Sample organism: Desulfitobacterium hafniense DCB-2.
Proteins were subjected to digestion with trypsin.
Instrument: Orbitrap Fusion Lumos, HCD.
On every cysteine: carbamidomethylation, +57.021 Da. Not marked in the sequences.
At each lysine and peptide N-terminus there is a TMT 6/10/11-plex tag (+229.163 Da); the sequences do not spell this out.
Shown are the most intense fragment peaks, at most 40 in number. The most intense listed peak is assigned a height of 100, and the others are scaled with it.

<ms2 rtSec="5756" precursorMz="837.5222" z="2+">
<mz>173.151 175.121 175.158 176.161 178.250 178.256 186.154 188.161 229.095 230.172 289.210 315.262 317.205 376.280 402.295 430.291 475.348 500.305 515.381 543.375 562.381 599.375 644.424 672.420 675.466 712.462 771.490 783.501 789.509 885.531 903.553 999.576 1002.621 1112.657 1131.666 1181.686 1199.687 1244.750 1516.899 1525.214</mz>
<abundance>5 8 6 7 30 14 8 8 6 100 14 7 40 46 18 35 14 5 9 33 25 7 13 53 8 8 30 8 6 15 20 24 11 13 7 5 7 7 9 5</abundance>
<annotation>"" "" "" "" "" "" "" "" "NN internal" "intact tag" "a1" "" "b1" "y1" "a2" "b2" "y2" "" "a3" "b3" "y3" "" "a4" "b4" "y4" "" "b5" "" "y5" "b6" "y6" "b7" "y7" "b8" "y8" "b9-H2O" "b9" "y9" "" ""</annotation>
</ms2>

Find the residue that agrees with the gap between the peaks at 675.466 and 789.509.
Between the peaks lies a gap of 114.043, matching asparagine (N), for which the residue mass is 114.043.

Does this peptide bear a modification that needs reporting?
No, nothing to report.

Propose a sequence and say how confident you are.
SLLEVNNLSVK
Certainty: near certain
Lower-ranked matches: n/a

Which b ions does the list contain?
b1, b2, b3, b4, b5, b6, b7, b8 and b9.

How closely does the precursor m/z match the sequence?
The calculated m/z equals 837.5137; accordingly, the error equals +10.1 ppm.

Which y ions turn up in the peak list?
y1, y2, y3, y4, y5, y6, y7, y8 and y9.